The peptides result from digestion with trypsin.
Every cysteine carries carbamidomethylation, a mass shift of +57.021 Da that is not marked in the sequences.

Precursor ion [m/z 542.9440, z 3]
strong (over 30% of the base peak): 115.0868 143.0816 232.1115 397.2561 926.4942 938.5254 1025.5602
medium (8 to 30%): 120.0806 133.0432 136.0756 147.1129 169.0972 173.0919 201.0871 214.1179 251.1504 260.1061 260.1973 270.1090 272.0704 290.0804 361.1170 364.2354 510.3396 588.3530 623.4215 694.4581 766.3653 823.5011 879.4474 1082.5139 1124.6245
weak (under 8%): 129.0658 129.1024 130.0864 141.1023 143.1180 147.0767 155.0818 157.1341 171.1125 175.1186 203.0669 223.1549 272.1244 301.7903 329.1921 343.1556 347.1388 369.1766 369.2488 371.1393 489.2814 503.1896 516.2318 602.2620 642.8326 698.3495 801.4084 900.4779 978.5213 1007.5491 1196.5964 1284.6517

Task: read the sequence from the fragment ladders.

From precursor m/z 542.9440 and charge 3+, the neutral mass comes to 1625.810 Da.

Reading the y ions from the C-terminus, with water plus a proton (19.018) as the start:
y1 147.1129: +128.0951 = K
y2 260.1973: +113.0844 = L/I
y3 397.2561: +137.0588 = H
y4 510.3396: +113.0835 = L/I
y5 623.4215: +113.0819 = L/I
y6 694.4581: +71.0366 = A
y7 823.5011: +129.0430 = E
y8 938.5254: +115.0243 = D
y9 1025.5602: +87.0348 = S
y10 1124.6245: +99.0643 = V
y11 1284.6517: +160.0272 = C(+57.02)
Whole peptide (MH+) minus the last y ion: 342.17 = a mass that would fit R + W

Beginning at a proton (1.007), read the b ions from the N-terminus:
b2 143.0816: +142.0743 = perhaps A + A
b3 214.1179: +71.0363 = A
b4 343.1556: +129.0377 = E
b5 503.1896: +160.0340 = C(+57.02)
b6 602.2620: +99.0724 = V

So far the sequence reads (142.0743 Da)AECVSDEALLHLK, with masses in place of the unread parts. Leu and Ile weigh the same, so both are written L.

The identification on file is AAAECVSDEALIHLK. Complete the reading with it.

Gap 142.0743 -> AA (142.074)
Its calculated mass is 1625.808 Da, and the precursor gives 1625.810.

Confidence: high
Annotation: 1025.5602 = y9+, 143.0816 = b2+, 115.0868 = a2+, 397.2561 = y3+, 232.1115 = int CV-CO, 938.5254 = y8+, 1124.6245 = y10+, 510.3396 = y4+, 694.4581 = y6+, 361.1170 = int AEC, 623.4215 = y5+, 133.0432 = C(cam) immonium, 201.0871 = int AE, 823.5011 = y7+, 173.0919 = int AE-CO, 251.1504 = int IH, 214.1179 = b3+, 290.0804 = int EC, 260.1973 = y2+, 260.1061 = int CV, 364.2354 = int LIH, 147.1129 = y1+, 272.0704 = int EC-H2O, 129.1024 = y1-H2O+, 642.8326 = y11++, 223.1549 = int IH-CO, 343.1556 = b4+, 347.1388 = int CVS, 203.0669 = int SD, 1007.5491 = y9-H2O+, 130.0864 = y1-NH3+, 503.1896 = b5+, 272.1244 = int AAE, 1284.6517 = y11+, 698.3495 = y12-H2O++, 602.2620 = b6+